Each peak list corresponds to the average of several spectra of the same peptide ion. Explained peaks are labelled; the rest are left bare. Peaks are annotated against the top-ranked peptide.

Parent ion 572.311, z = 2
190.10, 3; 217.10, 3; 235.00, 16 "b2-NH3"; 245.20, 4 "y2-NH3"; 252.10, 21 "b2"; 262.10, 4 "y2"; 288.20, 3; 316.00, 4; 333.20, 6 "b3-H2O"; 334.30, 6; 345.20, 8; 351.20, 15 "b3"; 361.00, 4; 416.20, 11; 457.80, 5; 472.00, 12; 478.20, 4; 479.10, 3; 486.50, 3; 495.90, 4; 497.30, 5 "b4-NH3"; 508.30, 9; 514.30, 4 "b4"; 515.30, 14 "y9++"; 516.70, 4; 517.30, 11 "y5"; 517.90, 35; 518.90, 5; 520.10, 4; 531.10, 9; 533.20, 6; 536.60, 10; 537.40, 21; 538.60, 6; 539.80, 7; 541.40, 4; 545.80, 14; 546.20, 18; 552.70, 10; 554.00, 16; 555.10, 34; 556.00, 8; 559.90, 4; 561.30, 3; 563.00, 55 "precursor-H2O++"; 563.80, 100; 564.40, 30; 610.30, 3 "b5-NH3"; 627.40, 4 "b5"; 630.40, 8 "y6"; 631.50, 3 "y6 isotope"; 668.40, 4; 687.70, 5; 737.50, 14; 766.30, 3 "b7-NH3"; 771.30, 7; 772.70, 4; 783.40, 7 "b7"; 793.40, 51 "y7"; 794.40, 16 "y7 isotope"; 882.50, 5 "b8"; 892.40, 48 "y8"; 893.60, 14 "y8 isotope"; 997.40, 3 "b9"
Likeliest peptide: NHVYLGVVDK
Confidence in the match: 99%
Chemical formula: C52H82N14O15 | Calculated monoisotopic mass: 1142.6084 Da | Share of listed intensity explained: 41% | Bonds covered: 8 of 9 | Protein match: Ubiquinone biosynthesis monooxygenase COQ6, mitochondrial (coq6, Q9Y7Z9) | Protein positions: 429-438 | Protein's organism: Schizosaccharomyces pombe

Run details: The sample was taken from Schizosaccharomyces pombe. These are CID spectra. Fragment masses are of low resolution, good to about 0.5 m/z.